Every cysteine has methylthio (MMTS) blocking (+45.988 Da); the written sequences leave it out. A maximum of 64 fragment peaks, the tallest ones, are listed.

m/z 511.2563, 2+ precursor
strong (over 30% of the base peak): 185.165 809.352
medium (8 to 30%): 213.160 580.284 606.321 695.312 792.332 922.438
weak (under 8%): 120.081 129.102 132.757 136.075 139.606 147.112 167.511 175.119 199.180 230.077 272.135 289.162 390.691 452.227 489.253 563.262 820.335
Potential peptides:
#1 VINN[Deamidated]QYNR, probability 50%
#2 VLNN[Deamidated]QYNR, probability 50%
The I/L forms fit the peaks equally well.
Measured neutral mass: 1020.498 Da
Matched peaks under the best match: imm Y = 136.075, y1 = 175.119, a2 = 185.165, b2 = 213.160, NN[Deamidated] internal = 230.077, y2-NH3 = 272.135, y2 = 289.162, y3 = 452.227, y4-NH3 = 563.262, y4 = 580.284, y5 = 695.312, y6-NH3 = 792.332, y6 = 809.352, y7 = 922.438

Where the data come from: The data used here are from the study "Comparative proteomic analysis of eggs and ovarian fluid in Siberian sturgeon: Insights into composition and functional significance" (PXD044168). Taxonomy: Acipenser baerii. Comparative proteomic study of eggs and ovarian fluid collected from the same five hormonally stimulated Siberian sturgeon females in the spawning season. The aim was to characterise the protein composition of both materials and identify differentially abundant proteins and their functions. The digest was prepared with trypsin. Acquisition instrument: Orbitrap Exploris 480.